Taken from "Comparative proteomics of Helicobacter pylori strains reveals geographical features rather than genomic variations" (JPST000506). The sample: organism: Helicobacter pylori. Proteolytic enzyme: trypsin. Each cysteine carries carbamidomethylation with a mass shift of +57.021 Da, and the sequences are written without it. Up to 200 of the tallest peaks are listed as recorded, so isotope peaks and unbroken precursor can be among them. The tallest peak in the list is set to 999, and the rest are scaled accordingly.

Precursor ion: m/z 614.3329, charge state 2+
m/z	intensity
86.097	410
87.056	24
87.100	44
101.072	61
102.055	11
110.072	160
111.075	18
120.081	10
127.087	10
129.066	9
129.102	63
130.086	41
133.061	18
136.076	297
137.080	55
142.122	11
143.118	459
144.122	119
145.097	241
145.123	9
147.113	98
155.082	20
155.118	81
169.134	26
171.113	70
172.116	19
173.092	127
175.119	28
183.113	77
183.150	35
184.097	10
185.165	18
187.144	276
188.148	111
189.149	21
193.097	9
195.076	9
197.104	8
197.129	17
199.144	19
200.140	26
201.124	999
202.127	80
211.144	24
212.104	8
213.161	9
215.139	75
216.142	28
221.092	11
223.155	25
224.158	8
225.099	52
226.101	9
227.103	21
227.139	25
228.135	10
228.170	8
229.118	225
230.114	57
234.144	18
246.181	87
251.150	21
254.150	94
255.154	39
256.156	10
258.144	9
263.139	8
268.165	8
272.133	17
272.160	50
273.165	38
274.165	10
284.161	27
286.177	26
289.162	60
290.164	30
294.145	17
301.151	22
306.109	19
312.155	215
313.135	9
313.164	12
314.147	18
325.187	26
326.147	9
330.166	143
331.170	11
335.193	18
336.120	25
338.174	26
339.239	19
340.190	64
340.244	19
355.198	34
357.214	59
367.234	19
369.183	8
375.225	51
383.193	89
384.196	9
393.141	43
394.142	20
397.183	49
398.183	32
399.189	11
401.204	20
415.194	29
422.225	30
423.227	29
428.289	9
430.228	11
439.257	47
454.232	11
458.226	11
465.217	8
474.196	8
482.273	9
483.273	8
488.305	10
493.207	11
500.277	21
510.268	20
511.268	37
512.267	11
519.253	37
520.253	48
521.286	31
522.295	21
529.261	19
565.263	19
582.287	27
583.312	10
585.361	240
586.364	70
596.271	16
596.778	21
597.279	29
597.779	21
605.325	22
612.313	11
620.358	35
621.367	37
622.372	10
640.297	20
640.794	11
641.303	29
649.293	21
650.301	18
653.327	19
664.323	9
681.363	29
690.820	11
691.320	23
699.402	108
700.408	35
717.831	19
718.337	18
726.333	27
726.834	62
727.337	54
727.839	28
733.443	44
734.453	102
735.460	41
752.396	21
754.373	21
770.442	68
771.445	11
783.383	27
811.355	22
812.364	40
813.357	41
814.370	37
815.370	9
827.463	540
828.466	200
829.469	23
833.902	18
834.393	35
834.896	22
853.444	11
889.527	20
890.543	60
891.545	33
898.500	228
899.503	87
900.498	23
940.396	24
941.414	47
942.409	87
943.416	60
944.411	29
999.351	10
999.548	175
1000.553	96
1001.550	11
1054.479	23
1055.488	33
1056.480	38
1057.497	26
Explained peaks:
mz,ion
201.124,a2
827.463,y8
86.097,Imm-L/I
187.144,internal-IT-CO
145.097,internal-TA-CO
585.361,y5
898.500,y9
229.118,b2
312.155,b3-H2O
828.466,y8 isotope
999.548,y10
330.166,b3
173.092,internal-TA
699.402,y6
147.113,y1
1000.553,y10 isotope
383.193,b4-H2O
246.181,y2
899.503,y9 isotope
202.127,a2 isotope
215.139,internal-IT
586.364,y5 isotope
770.442,y7
129.102,y1-H2O
101.072,internal-AG-CO
357.214,y3-H2O
230.114,internal-TAG
375.225,y3
439.257,internal-PIEV
87.100,Imm-L/I isotope
130.086,y1-NH3
183.150,internal-PI-CO
700.408,y6 isotope
216.142,internal-IT isotope
286.177,internal-ITA
325.187,internal-NPI
211.144,internal-PI
87.056,Imm-N
829.469,y8 2nd isotope
605.325,precursor-H2O++
301.151,internal-TAGA
500.277,y10++
155.082,internal-TA-H2O
401.204,b4
529.261,b6
314.147,internal-AGAN
197.129,internal-IT-H2O
853.444,b9
458.226,b5
331.170,b3 isotope
454.232,internal-NPIE
102.055,Imm-E
1001.550,y10 2nd isotope
430.228,a5
771.445,y7 isotope
488.305,y4
384.196,b4-H2O isotope
129.066,internal-AG
212.104,internal-NP
268.165,internal-ITA-H2O
228.170,y2-H2O
First choice: N[+0.9840]ITAGANPIEVK
How sure: confident, 99%
Other possibilities: -
PTMs: deamidation on N1
Precursor mass error: +0.5 ppm
Explained intensity: 55%
Cleavages seen: 10 of 11
Taxon: Helicobacter pylori
Order taken from the database: N1-I2